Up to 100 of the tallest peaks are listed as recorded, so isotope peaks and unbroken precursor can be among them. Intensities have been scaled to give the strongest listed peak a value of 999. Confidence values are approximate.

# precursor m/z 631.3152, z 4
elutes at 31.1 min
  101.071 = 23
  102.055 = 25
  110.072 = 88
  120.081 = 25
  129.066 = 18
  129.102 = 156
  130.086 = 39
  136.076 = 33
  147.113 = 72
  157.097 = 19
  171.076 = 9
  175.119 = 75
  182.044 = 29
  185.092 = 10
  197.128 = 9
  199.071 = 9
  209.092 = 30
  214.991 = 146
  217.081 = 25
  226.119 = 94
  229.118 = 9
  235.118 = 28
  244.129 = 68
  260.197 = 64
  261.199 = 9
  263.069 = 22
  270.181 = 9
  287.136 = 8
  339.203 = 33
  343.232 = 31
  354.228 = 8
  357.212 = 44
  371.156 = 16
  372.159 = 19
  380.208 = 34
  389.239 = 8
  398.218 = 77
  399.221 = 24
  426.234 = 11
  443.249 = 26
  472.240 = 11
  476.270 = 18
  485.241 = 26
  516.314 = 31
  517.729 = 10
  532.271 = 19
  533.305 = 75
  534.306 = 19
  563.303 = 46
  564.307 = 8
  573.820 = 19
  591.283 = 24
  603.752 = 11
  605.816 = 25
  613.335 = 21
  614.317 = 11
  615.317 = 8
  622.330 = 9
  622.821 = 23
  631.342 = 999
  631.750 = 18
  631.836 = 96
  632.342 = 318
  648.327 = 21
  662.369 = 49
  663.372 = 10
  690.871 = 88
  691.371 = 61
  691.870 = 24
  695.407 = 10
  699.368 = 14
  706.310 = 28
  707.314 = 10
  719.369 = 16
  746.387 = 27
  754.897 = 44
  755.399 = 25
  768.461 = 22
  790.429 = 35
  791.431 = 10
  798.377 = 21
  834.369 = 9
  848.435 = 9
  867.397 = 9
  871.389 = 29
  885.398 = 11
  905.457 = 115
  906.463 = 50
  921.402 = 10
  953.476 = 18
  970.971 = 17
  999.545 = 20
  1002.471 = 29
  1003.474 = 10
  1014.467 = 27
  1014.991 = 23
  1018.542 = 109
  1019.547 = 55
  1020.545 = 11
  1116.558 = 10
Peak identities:
m/z 175.119: y1
m/z 533.305: y5
m/z 648.327: y6
m/z 719.369: y7
m/z 953.476: y9
m/z 605.816: y11^2+
m/z 662.369: y12^2+
m/z 690.871: y13^2+
m/z 754.897: y14^2+
m/z 970.971: y18^2+
m/z 398.218: b3
m/z 798.377: b7
m/z 885.398: b8
m/z 1014.467: b9
m/z 746.387: y14-NH3^2+
m/z 380.208: b3-H2O
m/z 867.397: b8-H2O
m/z 101.071: immonium Q
m/z 102.055: immonium E
m/z 110.072: immonium H
m/z 120.081: immonium F
m/z 399.221: b3 isotope
m/z 534.306: y5 isotope
m/z 691.371: y13^2+ isotope
m/z 691.870: y13^2+ 2nd isotope
m/z 755.399: y14^2+ isotope
Peptide candidates: {"LFHPSSESEQGLTRPHADTGSIR": "99%"}
PTMs: none; Elemental formula: C107H168N34O37; Calculated monoisotopic mass: 2521.2310 Da; Intensity explained: 22%; Bond coverage: 13 of 22; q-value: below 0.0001; From protein: Phospholipase D1 (PLD1, Q13393); Location: 606-628; Organism: Homo sapiens; Neutral mass: 2521.232 Da
Probable co-eluting peptide: DKLDQVSSEIK, charge 2, m/z 631.34; its peaks: y1 147.113, b2 244.129, y2 260.197, b3 357.212, y3 389.239, b4 472.240, y4 476.270, y5 563.303, b6 699.368, y7 790.429, y8 905.457, b9 1002.471, y9 1018.542

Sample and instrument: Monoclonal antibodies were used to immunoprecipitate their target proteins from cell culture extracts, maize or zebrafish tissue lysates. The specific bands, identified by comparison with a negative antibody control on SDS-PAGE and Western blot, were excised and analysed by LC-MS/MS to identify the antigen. The enzyme used for digestion was trypsin. The data were collected using HCD fragmentation.